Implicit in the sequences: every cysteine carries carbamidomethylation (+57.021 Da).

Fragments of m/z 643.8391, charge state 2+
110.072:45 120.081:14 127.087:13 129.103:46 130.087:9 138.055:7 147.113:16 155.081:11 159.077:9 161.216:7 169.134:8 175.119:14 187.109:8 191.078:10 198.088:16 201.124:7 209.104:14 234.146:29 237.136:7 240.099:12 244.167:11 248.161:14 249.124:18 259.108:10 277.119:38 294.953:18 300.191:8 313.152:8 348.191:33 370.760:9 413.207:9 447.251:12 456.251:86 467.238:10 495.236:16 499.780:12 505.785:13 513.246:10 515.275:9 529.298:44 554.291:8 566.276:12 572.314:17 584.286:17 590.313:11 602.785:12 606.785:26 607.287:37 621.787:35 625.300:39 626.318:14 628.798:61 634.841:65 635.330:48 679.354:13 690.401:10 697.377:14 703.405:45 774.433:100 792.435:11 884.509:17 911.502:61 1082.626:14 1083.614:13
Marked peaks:
774.433	y7
456.251	y8++
634.841	parent-H2O++
911.502	y8
635.330	parent-NH3++
129.103	y1-H2O
703.405	y6
110.072	Imm-H
277.119	b2
348.191	y3
234.146	y2
249.124	a2
572.314	y5-H2O
584.286	b5
147.113	y1
495.236	b4-H2O
120.081	Imm-F
209.104	int(HA)
697.377	b6
505.785	y9++
679.354	b6-H2O
566.276	b5-H2O
447.251	y8-H2O++
590.313	y5
792.435	b7-H2O
259.108	b2-H2O
513.246	b4
130.087	y1-NH3
237.136	int(VH)
Best hit: EFVHALLENSK, probability 0.99
Modifications: none
Molecular formula: C58H91N15O18
Calculated monoisotopic mass: 1285.6667 Da
Precursor error: -2.3 ppm
Cleavages seen: 8 of 10
Species: Homo sapiens
Neutral mass: 1285.664 Da
Residues the ladder does not order: E1-F2, L7-E8

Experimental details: The biological material was derived from Homo sapiens. The technique used to fragment the peptides was HCD.